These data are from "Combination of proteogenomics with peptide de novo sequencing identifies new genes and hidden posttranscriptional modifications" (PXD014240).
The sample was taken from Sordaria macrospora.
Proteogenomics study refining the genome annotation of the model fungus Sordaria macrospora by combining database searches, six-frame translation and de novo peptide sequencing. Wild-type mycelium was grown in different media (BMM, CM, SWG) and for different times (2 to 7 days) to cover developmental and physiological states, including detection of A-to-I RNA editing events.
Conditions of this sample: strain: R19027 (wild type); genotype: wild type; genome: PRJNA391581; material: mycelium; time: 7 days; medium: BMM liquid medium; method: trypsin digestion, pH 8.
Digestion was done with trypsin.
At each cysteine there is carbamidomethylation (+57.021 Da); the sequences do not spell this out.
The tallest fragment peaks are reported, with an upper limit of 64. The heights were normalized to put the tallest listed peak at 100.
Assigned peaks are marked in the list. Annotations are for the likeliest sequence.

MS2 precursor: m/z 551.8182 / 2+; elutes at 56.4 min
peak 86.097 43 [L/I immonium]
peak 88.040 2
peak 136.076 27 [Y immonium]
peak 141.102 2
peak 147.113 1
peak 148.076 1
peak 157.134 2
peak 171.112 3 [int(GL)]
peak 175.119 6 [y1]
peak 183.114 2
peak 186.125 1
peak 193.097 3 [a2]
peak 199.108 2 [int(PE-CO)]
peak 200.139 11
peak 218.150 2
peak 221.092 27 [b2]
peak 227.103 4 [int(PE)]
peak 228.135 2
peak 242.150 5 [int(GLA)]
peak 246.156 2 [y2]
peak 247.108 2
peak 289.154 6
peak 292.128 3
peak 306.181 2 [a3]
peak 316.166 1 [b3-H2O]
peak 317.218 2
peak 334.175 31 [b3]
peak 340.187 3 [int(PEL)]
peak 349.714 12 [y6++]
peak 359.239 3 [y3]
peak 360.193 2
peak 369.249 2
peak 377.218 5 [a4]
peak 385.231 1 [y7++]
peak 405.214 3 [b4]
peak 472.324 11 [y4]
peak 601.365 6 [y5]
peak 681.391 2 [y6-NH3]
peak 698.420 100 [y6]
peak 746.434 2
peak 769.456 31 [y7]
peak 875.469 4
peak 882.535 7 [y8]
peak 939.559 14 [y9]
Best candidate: YGLAPELLAR (near certain, 99%)
Modified residues: none
Chemical formula: C51H83N13O14
Monoisotopic mass: 1101.6182 Da
Mass error: +3.3 ppm
Share of listed intensity explained: 88%
Cleavages seen: 9 of 9
Precursor neutral mass: 1101.622 Da
Residues the ladder does not order: none